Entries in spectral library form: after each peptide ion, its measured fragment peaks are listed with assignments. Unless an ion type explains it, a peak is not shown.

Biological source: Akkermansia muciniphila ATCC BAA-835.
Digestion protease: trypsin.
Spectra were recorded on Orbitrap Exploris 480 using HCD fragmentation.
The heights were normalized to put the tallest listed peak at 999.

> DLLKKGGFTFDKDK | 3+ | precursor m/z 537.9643
120.081 328 imm(F)
129.102 999 y1-H2O
130.087 45 y1-NH3
147.113 85 y1
201.123 426 a2
229.118 124 b2
262.141 58 y2
390.235 46 y3
499.620 43 y13+++
571.796 74 y10++
635.844 103 y11++
683.383 62 y12-H2O++
692.386 151 y12++
733.389 41 b13++
753.376 89 y6
1014.491 76 y9
1142.587 53 y10
Confidence in the match: 99%